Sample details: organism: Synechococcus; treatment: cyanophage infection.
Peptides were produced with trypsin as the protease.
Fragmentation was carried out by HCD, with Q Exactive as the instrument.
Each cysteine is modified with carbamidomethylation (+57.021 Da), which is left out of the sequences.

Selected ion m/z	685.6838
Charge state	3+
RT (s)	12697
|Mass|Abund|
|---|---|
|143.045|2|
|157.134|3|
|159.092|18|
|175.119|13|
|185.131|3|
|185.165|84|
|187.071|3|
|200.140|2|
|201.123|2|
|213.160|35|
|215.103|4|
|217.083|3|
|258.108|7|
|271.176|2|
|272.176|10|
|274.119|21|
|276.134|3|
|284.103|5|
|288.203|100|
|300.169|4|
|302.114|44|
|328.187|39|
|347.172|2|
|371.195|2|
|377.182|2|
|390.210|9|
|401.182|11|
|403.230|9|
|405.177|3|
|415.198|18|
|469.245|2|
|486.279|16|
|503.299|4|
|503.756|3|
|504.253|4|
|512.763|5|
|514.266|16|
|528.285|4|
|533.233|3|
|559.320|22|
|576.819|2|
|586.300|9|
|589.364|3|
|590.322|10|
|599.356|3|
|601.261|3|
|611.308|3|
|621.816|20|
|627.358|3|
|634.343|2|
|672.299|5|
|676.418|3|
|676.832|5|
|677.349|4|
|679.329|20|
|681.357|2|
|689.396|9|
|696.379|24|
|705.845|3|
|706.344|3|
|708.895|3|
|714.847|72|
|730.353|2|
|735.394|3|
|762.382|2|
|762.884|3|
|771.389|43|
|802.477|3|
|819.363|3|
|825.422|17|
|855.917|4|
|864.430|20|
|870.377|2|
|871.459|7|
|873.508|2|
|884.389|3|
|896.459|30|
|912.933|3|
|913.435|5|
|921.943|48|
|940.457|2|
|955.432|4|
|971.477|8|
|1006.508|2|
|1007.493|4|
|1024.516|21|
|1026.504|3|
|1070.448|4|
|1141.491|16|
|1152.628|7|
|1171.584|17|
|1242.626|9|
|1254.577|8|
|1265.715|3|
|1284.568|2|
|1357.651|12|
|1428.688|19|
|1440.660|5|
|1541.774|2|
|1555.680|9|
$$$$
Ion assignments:
159.092: Imm-W
175.119: y1
185.165: a2
187.071: internal AD
213.160: b2
215.103: internal VD
258.108: internal ADA
271.176: y2-NH3
272.176: internal WI-CO
274.119: internal DW-CO
276.134: internal FQ
288.203: y2
300.169: internal WI
302.114: internal DW
328.187: b3
347.172: internal AFQ
371.195: internal IADA
401.182: internal VDW
403.230: y3
405.177: internal ADAF
415.198: internal DWI
503.756: y9-H2O^2
504.253: y9-NH3^2
512.763: y9^2
514.266: b4
559.320: y5
586.300: y10^2
621.816: y11^2
679.329: y12^2
696.379: y6
705.845: y13-H2O^2
706.344: y13-H2O^2 13C
714.847: y13^2
762.382: y14-H2O^2
762.884: y14-H2O^2 13C
771.389: y14^2
825.422: y7
855.917: y15-NH3^2
864.430: y15^2
896.459: y8
912.933: y16-H2O^2
913.435: y16-NH3^2
921.943: y16^2
971.477: y17^2
1006.508: y9-H2O
1007.493: y9-NH3
1024.516: y9
1171.584: y10
1242.626: y11
1357.651: y12
1428.688: y13
1541.774: y14
Possible sequences:
1) IVDWIADAFQAEHGVDLR (prob. 99%)
Modified residues: none | Theoretical neutral mass: 2054.0221 Da | Matched intensity: 81% | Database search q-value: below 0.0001 | Order not shown by the fragments: G14-V15